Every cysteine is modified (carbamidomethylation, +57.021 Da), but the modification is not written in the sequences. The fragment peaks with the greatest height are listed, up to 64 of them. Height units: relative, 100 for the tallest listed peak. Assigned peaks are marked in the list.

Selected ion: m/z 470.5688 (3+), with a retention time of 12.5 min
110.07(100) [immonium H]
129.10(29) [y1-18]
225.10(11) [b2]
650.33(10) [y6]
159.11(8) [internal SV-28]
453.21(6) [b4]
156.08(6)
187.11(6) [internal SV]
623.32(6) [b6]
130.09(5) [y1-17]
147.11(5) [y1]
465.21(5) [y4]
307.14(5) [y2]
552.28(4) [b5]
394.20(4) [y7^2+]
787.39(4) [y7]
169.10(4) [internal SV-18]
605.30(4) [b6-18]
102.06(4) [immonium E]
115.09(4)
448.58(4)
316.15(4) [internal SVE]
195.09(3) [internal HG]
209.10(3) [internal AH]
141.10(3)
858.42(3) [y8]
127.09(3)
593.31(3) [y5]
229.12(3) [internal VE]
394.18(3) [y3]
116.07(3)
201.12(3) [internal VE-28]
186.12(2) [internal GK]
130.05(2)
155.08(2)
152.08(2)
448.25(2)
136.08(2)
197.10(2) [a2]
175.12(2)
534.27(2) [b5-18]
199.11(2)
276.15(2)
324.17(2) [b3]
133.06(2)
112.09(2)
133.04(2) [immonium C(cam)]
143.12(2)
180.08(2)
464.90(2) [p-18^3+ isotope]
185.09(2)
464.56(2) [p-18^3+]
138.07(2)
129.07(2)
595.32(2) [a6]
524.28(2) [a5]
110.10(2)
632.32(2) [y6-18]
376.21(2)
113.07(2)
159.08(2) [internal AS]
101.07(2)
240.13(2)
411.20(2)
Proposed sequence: HSVEVAHGKASCK
Posterior probability: 99%
Error: -2.5 ppm
Bond coverage: 11 of 12

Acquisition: The sample originates from Homo sapiens. The study asks why the celiac disease associated HLA-DQ variants DQ2.5, DQ2.2 and DQ7.5 carry different disease risks by comparing the self-peptides they present. HLA-DQ molecules were affinity purified from nine EBV-transformed B-lymphoblastoid cell lines, three per DQ type, and the bound peptides were eluted. Each cell line had two biological experiments, each run in triplicate by LC-MS/MS, for label-free relative quantification and binding motif analysis. HLA-DQ was affinity purified with anti-DQ antibody SPV-L3, and peptides were acid eluted and desalted on C18 tips. Analysis used nano-LC on a PepMap C18 15 cm column with a 45 min gradient, Q Exactive data-dependent MS/MS, and MaxQuant label-free quantification. Sample details: strain: EBV-transformed B-lymphoblastoid cell line; material: cells; medium: RPMI with 10% fetal calf serum; extract: HLA-DQ bound peptides, anti-DQ affinity purification and acid elution; method: nano-LC C18, Q Exactive data-dependent acquisition, positive mode. Fragmentation was carried out by HCD.